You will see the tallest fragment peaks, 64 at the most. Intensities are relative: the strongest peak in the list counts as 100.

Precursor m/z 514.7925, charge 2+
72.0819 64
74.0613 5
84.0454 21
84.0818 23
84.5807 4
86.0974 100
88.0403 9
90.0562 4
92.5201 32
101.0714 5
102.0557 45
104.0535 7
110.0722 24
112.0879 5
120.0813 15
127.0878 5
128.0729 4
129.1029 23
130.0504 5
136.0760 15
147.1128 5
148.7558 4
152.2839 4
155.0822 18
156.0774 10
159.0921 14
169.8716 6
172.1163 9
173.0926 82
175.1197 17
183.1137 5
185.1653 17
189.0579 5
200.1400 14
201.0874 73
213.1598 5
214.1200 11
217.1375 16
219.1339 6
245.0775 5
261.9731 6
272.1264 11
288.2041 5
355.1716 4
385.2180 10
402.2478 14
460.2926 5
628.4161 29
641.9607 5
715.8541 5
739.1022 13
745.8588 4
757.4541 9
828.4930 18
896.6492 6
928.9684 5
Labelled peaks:
mz,ion
175.1197,y1 +R
288.2041,y2 +L
402.2478,y3 +N
628.4161,y5 +LL
757.4541,y6 +E
828.4930,y7 +A
201.0874,b2 +AE
272.1264,b3 +A
385.2180,y3-NH3
173.0926,a2
84.0454,imm(E-H2O)
86.0974,imm(L/I)
102.0557,imm(E)
112.0879,imm(R-NH3)
Candidate sequences:
1. AEAELLNLR 0.99
Chemical formula: C44H77N13O15
Calculated monoisotopic mass: 1027.5662 Da
Explained intensity: 49%
Precursor neutral mass: 1027.570 Da
Cleavage: one end was not made by the enzyme
Order not fixed by the main ion series: A1-E2

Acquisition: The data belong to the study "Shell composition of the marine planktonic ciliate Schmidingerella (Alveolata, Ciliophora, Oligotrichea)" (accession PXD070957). Sample details: organism: Schmidingerella; strain: SPMC 176; material: shells; medium: artificial seawater with f/2 medium, fed Heterocapsa triquetra and Isochrysis galbana; extract: proteinase K then trypsin digest. Proteins were digested with trypsin. Instrument = Q Exactive; fragmentation = HCD.